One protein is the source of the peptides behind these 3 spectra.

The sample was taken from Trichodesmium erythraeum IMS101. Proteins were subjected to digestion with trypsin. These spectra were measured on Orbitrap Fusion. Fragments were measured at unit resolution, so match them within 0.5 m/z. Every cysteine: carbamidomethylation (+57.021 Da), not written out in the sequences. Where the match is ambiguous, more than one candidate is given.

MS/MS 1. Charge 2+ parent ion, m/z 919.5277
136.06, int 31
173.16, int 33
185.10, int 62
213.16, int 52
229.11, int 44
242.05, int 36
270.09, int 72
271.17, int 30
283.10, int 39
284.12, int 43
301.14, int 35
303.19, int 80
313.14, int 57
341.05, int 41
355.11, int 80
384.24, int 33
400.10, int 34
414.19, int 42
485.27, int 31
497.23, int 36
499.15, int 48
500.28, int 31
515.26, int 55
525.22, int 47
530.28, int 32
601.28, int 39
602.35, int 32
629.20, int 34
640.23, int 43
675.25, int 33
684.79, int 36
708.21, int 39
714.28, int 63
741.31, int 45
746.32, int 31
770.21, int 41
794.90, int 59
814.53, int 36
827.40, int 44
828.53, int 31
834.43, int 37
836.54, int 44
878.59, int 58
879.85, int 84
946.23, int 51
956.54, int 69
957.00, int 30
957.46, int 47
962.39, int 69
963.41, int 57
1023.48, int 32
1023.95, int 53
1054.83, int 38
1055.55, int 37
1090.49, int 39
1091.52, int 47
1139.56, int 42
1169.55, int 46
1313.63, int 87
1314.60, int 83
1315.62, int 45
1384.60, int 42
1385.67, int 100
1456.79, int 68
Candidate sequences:
1. VIGLAAGSNVEILAQQVR - 99%
Annotated peaks: 185.10 is a2 | 213.16 is b2 | 242.05 is a3 | 270.09 is b3 | 525.22 is b6 | 530.28 is y4 | 601.28 is y5 | 714.28 is y6 | 827.40 is y7 | 956.54 is y8 | 1055.55 is y9 | 1169.55 is y10 | 1313.63 is y12 | 1314.60 is y12 isotope | 1384.60 is y13

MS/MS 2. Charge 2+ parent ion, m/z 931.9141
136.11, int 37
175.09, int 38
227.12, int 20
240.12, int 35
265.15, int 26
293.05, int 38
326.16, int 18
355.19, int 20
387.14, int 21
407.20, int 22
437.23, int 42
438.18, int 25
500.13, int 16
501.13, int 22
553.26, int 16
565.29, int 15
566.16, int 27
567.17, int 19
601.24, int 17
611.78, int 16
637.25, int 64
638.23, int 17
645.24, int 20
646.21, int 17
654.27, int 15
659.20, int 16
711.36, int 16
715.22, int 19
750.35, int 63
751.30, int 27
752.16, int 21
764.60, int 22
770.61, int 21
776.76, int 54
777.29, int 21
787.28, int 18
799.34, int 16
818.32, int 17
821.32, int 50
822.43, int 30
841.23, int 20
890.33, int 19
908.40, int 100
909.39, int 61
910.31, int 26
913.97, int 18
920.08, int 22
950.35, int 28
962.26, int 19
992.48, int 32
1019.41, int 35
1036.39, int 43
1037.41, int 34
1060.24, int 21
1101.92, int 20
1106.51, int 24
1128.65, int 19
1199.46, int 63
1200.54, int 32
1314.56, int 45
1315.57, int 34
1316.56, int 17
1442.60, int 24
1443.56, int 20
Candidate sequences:
1. YEQQDYQSALAEFDR - 99%
Annotated peaks: 175.09 is y1 | 265.15 is a2 | 293.05 is b2 | 437.23 is y3 | 566.16 is y4 | 637.25 is y5 | 638.23 is y5 isotope | 750.35 is y6 | 751.30 is y6 isotope | 799.34 is a6 | 821.32 is y7 | 822.43 is y7 isotope | 908.40 is y8 | 909.39 is y8 isotope | 1019.41 is y9-NH3 | 1036.39 is y9 | 1037.41 is y9 isotope | 1199.46 is y10 | 1200.54 is y10 isotope | 1314.56 is y11 | 1315.57 is y11 isotope | 1442.60 is y12 | 1443.56 is y12 isotope

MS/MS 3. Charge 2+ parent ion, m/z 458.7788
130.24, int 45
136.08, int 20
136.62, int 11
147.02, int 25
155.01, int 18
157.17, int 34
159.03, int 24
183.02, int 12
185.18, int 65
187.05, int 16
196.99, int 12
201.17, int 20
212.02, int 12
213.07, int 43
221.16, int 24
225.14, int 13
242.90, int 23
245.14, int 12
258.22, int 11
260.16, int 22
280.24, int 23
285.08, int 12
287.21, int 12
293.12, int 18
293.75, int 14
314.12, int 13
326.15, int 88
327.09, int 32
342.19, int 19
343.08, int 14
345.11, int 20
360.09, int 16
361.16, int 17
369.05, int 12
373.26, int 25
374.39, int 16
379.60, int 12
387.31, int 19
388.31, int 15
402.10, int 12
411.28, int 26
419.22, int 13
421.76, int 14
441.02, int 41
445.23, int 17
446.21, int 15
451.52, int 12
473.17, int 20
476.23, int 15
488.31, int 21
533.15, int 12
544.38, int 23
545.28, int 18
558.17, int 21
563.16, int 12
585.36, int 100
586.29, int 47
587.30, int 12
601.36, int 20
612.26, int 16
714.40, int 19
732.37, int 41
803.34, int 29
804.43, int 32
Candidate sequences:
1. IAFLDIPK - 95%
Annotated peaks: 147.02 is y1 | 157.17 is a2 | 185.18 is b2 | 314.12 is b3-H2O | 445.23 is b4 | 585.36 is y5 | 586.29 is y5 isotope | 732.37 is y6 | 803.34 is y7

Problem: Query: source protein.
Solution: 1-deoxy-D-xylulose 5-phosphate reductoisomerase (dxr, Q119E5).

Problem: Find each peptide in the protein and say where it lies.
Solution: VIGLAAGSNVEILAQQVR (48-65), IAFLDIPK (359-366), YEQQDYQSALAEFDR (447-461).

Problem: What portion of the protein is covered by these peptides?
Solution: The covered part amounts to 41 of 559 residues (7%).